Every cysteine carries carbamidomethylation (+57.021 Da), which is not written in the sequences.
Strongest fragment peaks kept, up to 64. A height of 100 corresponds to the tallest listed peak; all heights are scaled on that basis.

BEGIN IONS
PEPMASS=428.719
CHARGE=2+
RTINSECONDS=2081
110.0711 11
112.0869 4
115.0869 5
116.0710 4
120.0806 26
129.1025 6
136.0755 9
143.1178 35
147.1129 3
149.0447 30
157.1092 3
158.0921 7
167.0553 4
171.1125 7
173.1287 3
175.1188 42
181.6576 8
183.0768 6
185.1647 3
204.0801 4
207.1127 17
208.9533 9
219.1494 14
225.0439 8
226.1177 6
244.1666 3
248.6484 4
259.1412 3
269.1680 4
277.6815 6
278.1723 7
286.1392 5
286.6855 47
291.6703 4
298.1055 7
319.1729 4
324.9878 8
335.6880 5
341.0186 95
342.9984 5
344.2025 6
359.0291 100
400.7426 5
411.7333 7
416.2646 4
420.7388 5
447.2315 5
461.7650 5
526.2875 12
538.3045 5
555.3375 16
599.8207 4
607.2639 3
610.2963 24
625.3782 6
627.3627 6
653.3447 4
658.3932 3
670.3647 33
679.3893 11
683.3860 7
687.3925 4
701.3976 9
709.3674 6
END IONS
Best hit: FVYQSGR
How sure: 0.98
Mods: none; Matched intensity: 19%; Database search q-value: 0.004
What each peak is: 112.0869 is Imm-R-NH3; 120.0806 is Imm-F; 136.0755 is Imm-Y; 157.1092 is y1-H2O; 158.0921 is y1-NH3; 175.1188 is y1; 219.1494 is a2; 319.1729 is y3; 447.2315 is y4; 610.2963 is y5; 709.3674 is y6

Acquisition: Sample: Mycobacterium tuberculosis H37Rv. The enzyme used for digestion was trypsin. Acquisition instrument: Orbitrap Eclipse.